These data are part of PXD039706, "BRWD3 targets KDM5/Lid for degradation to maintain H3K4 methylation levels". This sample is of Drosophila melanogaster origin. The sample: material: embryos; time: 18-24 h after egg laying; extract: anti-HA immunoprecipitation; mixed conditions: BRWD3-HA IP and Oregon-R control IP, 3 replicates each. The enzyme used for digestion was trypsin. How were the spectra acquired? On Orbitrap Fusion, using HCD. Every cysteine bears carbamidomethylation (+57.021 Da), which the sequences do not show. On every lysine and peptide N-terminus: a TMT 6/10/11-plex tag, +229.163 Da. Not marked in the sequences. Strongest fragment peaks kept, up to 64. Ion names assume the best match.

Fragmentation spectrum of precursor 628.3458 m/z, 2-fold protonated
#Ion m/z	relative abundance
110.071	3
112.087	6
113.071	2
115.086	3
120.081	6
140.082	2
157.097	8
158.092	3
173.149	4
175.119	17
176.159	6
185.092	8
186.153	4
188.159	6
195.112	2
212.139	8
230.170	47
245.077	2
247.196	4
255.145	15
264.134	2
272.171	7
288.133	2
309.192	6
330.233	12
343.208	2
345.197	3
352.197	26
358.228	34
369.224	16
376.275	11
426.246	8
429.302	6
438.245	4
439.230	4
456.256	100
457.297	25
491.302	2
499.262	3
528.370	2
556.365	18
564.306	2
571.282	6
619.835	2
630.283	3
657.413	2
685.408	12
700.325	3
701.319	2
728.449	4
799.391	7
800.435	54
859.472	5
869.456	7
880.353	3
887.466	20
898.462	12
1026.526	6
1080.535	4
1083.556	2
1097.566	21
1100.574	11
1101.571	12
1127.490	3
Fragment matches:
- 175.119: y1
- 272.171: y2
- 369.224: y3
- 456.256: y4
- 571.282: y5
- 700.325: y6
- 799.391: y7
- 898.462: y8
- 358.228: b1
- 457.297: b2
- 556.365: b3
- 685.408: b4
- 800.435: b5
- 887.466: b6
- 158.092: y1-NH3
- 255.145: y2-NH3
- 352.197: y3-NH3
- 438.245: y4-H2O
- 439.230: y4-NH3
- 869.456: b6-H2O
- 330.233: a1
- 429.302: a2
- 528.370: a3
- 657.413: a4
- 859.472: a6
- 619.835: prec-NH3++
- 157.097: internal-SP-CO
- 185.092: internal-SP
- 195.112: internal-PP
- 245.077: internal-ED
- 112.087: Imm-R-NH3
- 230.170: intact tag
Top hit: QVVEDSPPR
Probability: 99%
Modified residues: only the fixed ones | Molecular formula: C51[13C]4H91N14[15N]O18 | Calculated mass: 1254.6771 Da | Precursor mass error: -0.0 ppm | Intensity explained: 75% | Bonds covered: 8 of 8 | Observed mass: 1254.677 Da